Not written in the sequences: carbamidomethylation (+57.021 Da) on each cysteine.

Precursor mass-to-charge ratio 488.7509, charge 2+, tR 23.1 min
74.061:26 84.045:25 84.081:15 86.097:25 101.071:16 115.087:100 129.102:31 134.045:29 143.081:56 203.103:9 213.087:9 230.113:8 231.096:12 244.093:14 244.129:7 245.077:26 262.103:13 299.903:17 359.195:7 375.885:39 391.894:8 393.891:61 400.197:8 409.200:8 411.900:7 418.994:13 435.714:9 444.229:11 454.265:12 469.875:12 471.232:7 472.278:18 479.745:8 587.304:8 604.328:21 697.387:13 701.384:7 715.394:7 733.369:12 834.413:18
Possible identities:
1. AATEKLTQD [0.99]
Monoisotopic mass: 975.4873 Da | Matched intensity: 70% | From protein: Iron hydroxamate-binding lipoprotein (BATR1942_19455, A0ABM5M3R6) | Position in protein: 309-317 | Species: Bacillus atrophaeus
Fragment matches: 134.045 y1 | 262.103 y2 | 604.328 y5 | 733.369 y6 | 834.413 y7 | 143.081 b2 | 244.129 b3 | 715.394 b7 | 244.093 y2-18 | 245.077 y2-17 | 587.304 y5-17 | 409.200 y7-17^2 | 444.229 y8-18^2 | 697.387 b7-18 | 115.087 a2 | 479.745 parent-18^2 | 203.103 internal TE-28 | 213.087 internal TE-18 | 230.113 internal TQ | 231.096 internal TE | 359.195 internal TEK | 472.278 internal TEKL | 74.061 imm. T | 84.045 imm. E-18 | 84.081 imm. K-17 | 86.097 imm. L/I | 101.071 imm. Q

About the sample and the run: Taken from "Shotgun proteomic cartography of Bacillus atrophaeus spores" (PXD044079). Species of origin: Bacillus atrophaeus ATCC 9372. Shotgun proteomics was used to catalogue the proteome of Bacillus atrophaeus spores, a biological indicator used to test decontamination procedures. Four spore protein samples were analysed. Recorded for this sample: strain: ATCC 9372; material: spores; extract: SDS-PAGE single band, trypsin digest. Digested with trypsin. MS instrument: Q Exactive HF.